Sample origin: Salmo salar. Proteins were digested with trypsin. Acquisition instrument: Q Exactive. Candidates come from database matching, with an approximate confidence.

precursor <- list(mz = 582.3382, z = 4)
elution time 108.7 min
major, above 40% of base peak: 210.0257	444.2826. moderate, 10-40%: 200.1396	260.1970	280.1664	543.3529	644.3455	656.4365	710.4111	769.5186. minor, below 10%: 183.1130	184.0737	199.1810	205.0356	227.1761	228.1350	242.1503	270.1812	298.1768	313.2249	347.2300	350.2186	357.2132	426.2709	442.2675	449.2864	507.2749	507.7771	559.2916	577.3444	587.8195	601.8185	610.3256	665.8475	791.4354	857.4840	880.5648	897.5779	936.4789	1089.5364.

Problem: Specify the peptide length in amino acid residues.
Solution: Its length is 21 residues.

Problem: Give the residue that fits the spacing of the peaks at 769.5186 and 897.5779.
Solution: The step is 128.0593; glutamine (Q) has residue mass 128.0586 and matches it.

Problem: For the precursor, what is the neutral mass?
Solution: Mass (neutral) 2325.324 Da, computed as (m/z − 1.00728) × 4.

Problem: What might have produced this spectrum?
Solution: AKIEAMKDAMLQVQLLVPSIK - 0.99

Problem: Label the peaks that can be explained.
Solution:
ion	m/z
b2-NH3	183.1130
int LL-CO	199.1810
b2	200.1396
int LL	227.1761
int QV	228.1350
int LQ	242.1503
y2	260.1970
int PSI-H2O	280.1664
int PSI	298.1768
b3	313.2249
y3	347.2300
y4-H2O	426.2709
b4	442.2675
y4	444.2826
y5	543.3529
b11^2+	601.8185
b6	644.3455
y6	656.4365
b12^2+	665.8475
y7	769.5186
y8	897.5779
b10	1089.5364

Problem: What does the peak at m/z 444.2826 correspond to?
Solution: The ion at m/z 444.2826 is y4, corresponding to the last 4 residues (PSIK), charge 1+.

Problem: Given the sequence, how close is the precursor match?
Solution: Taking 582.3364 as the calculated m/z, the error equals +3.1 ppm.

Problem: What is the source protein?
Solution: Apolipoprotein B-100 (LOC123723740, A0A1S3M8S7), residues 1087 to 1107 (not unique: other genes encoding it, 1).